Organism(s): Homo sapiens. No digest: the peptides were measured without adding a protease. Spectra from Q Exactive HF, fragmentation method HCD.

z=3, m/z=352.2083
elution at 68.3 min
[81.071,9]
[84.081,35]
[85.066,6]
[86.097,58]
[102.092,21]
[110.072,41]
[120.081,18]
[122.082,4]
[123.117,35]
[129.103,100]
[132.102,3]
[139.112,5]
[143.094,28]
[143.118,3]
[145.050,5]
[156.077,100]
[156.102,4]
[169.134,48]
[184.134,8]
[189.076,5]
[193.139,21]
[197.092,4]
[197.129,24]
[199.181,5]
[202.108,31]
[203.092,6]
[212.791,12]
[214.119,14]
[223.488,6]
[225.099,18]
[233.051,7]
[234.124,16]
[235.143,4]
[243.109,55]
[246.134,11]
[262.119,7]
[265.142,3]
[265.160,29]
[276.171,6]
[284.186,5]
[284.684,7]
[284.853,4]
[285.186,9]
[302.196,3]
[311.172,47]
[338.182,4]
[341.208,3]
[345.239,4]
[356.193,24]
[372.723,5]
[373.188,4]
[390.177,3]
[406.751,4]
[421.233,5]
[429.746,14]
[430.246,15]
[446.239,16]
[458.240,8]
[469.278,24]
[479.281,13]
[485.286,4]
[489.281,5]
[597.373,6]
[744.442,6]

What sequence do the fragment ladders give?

The precursor at m/z 352.2083 with charge 3+ has a neutral mass of 1053.603 Da.

y series, read from the C-terminus, starting from water plus a proton (19.018):
y1 156.077: +137.059 = H
y2 243.109: +87.032 = S
y3 356.193: +113.084 = L/I
y4 469.278: +113.085 = L/I
y5 597.373: +128.095 = K
y6 744.442: +147.069 = F
Between the last y ion and the whole peptide (MH+): 310.17 = an open gap

b ions read from the N-terminal end; the starting point is a proton (1.007):
b2 197.129: +196.122 = a gap (could be P + V, in either order)
b3 311.172: +114.043 = N
b4 458.240: +147.068 = F

The steps fix [196.122 Da]NFKLLSH, where a mass stands for residues that they leave open. L stands for leucine or isoleucine, which have the same mass.

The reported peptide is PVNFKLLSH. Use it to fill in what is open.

PV weighs 196.121, for the gap of 196.122.
Its calculated mass is 1053.597 Da, and the precursor gives 1053.603.

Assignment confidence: 99%
Ion assignments:
  156.08 y1+
  86.10 immonium L/I
  243.11 y2+
  169.13 a2+
  311.17 b3+
  110.07 immonium H
  84.08 immonium K-NH3
  469.28 y4+
  356.19 y3+
  197.13 b2+
  120.08 immonium F
  225.10 y2-H2O+
  234.12 internal-NF-CO
  430.25 a4+
  214.12 internal-VN
  429.75 y7++
  479.28 y8++
  458.24 b4+
  262.12 internal-NF
  276.17 internal-FK
  597.37 y5+
  744.44 y6+
  489.28 internal-VNFK
  421.23 y7-NH3++
  372.72 y6++
  338.18 y3-H2O+
  406.75 b7++
  235.14 y4++
  341.21 b6-H2O++